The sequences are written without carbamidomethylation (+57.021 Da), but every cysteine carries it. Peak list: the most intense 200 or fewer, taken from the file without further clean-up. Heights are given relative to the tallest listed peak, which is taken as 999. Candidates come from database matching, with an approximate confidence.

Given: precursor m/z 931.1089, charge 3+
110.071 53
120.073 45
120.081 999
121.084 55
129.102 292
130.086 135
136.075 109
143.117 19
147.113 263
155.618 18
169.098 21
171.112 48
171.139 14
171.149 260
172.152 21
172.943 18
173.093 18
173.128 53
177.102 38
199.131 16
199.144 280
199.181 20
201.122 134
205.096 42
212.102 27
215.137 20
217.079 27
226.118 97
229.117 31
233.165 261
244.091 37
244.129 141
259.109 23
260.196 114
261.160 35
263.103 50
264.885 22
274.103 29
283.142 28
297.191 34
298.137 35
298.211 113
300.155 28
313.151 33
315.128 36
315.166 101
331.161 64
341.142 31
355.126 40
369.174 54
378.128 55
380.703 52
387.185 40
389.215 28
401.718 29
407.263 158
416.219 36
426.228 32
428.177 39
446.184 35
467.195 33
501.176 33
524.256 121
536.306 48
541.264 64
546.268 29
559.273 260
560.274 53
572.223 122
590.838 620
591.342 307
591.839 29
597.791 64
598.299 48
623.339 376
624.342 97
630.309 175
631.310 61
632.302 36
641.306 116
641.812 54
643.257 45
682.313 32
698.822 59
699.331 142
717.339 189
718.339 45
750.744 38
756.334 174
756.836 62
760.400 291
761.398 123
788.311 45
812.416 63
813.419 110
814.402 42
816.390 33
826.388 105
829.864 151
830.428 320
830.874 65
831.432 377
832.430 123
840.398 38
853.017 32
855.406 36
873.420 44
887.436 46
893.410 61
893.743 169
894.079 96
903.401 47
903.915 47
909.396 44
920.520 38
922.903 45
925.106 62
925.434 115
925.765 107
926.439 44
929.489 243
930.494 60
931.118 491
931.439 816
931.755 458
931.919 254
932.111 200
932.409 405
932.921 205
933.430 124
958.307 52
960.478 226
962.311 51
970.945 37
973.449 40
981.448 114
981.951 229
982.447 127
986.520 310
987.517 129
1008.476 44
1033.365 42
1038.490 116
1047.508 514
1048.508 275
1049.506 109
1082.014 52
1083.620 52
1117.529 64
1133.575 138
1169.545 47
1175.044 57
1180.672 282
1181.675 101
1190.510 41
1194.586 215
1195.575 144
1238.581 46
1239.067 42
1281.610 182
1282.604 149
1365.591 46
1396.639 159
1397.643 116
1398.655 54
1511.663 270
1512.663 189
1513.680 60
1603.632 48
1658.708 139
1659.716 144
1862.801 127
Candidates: {"ISDKDASIVGFFDDSFSEAHSEFLK": 0.99}
Modifications: none
Molecular formula: C126H183N29O43
Mass error: +0.9 ppm
Source protein: Protein disulfide-isomerase A3 (PDIA3, P30101)
Residues: 149-173
Organism: Homo sapiens
Order not fixed by the main ion series: K4-D5
Identified fragments:
| m/z | ion |
|---|---|
| 110.071 | H immonium |
| 120.081 | F immonium |
| 121.084 | F immonium 13C |
| 129.102 | y1-H2O |
| 130.086 | y1-NH3 |
| 147.113 | y1 |
| 173.128 | a2 |
| 177.102 | int. GF-CO |
| 201.122 | b2 |
| 205.096 | int. GF |
| 233.165 | int. FL-CO |
| 244.129 | int. DK |
| 260.196 | y2 |
| 261.160 | int. FL |
| 263.103 | int. FD |
| 274.103 | int. DAS |
| 298.137 | b3-H2O |
| 313.151 | int. SDK-H2O |
| 315.166 | int. KDA |
| 331.161 | int. SDK |
| 378.128 | int. FDD |
| 380.703 | y6++ |
| 387.185 | int. DASI |
| 407.263 | y3 |
| 416.219 | y7++ |
| 426.228 | b4-H2O |
| 446.184 | int. SDKD |
| 467.195 | int. GFFD |
| 524.256 | y9++ |
| 536.306 | y4 |
| 541.264 | b5-H2O |
| 559.273 | b5 |
| 560.274 | b5 13C |
| 597.791 | y10++ |
| 623.339 | y5 |
| 624.342 | y5 13C |
| 630.309 | b6 |
| 631.310 | b6 13C |
| 632.302 | y11-H2O++ |
| 641.306 | y11++ |
| 641.812 | y11++ 13C |
| 698.822 | y12++ |
| 699.331 | b7-H2O |
| 717.339 | b7 |
| 718.339 | b7 13C |
| 756.334 | y13++ |
| 756.836 | y13++ 13C |
| 760.400 | y6 |
| 761.398 | y6 13C |
| 812.416 | b8-H2O |
| 813.419 | y7-H2O |
| 814.402 | y7-NH3 |
| 829.864 | y14++ |
| 830.428 | b8 |
| 831.432 | y7 |
| 832.430 | y7 13C |
| 893.410 | y24+++ |
| 893.743 | y24+++ 13C |
| 894.079 | y24+++ 13C2 |
| 903.401 | y15++ |
| 922.903 | y16-H2O++ |
| 925.106 | p-H2O+++ |
| 925.434 | p-H2O+++ 13C |
| 925.765 | p-H2O+++ 13C2 |
| 929.489 | b9 |
| 930.494 | b9 13C |
| 960.478 | y8 |
| 981.448 | y17++ |
| 981.951 | y17++ 13C |
| 982.447 | y17++ 13C2 |
| 986.520 | b10 |
| 987.517 | b10 13C |
| 1047.508 | y9 |
| 1048.508 | y9 13C |
| 1049.506 | y9 13C2 |
| 1133.575 | b11 |
| 1194.586 | y10 |
| 1238.581 | y22++ |
| 1281.610 | y11 |
| 1282.604 | y11 13C |
| 1396.639 | y12 |
| 1397.643 | y12 13C |
| 1398.655 | y12 13C2 |
| 1511.663 | y13 |
| 1512.663 | y13 13C |
| 1658.708 | y14 |
| 1659.716 | y14 13C |
| 1862.801 | y16 |

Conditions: Organism of origin: Homo sapiens. Fragmentation by HCD.